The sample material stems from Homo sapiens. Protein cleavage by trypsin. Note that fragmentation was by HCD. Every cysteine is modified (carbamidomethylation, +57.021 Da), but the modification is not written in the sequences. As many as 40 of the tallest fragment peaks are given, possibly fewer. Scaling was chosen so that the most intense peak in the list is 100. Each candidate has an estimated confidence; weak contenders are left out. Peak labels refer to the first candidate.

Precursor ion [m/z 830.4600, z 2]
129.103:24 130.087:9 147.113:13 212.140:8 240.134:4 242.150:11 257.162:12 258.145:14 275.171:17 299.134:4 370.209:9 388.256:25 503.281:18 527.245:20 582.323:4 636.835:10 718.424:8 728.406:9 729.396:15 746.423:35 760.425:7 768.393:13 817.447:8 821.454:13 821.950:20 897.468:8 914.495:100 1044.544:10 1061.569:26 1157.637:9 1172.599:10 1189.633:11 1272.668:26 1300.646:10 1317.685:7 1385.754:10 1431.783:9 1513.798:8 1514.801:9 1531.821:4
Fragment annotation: y1-H2O+ = 129.103, y1-NH3+ = 130.087, y1+ = 147.113, b2-H2O+ = 212.140, int. LQ = 242.150, y2-H2O+ = 257.162, y2-NH3+ = 258.145, y2+ = 275.171, int. PGGS = 299.134, int. LQQ = 370.209, y3+ = 388.256, y4+ = 503.281, int. PGGSID = 527.245, b5-NH3+ = 582.323, b12++ = 636.835, a6+ = 718.424, b6-H2O+ = 728.406, b6-NH3+ = 729.396, b6+ = 746.423, y7+ = 760.425, y8+ = 817.447, precursor-H2O++ = 821.454, precursor-NH3++ = 821.950, y9-NH3+ = 897.468, y9+ = 914.495, b10+ = 1044.544, y10+ = 1061.569, b11+ = 1157.637, y11-NH3+ = 1172.599, y11+ = 1189.633, b12+ = 1272.668, y12-NH3+ = 1300.646, y12+ = 1317.685, b13+ = 1385.754, b14+ = 1513.798, y14-NH3+ = 1514.801, y14+ = 1531.821
Interpretation: KTLQQFPGGSIDLQK
ID confidence: 99%
Modifications: none
Molecular formula: C74H122N20O23
Theoretical neutral mass: 1658.8992 Da
Error: +3.8 ppm
Bond coverage: 12 of 14
Protein: Ethylmalonyl-CoA decarboxylase (ECHDC1, Q9NTX5)
Position in protein: 45-59
Observed mass: 1658.905 Da
Order not fixed by the main ion series: T2-L3, G9-S10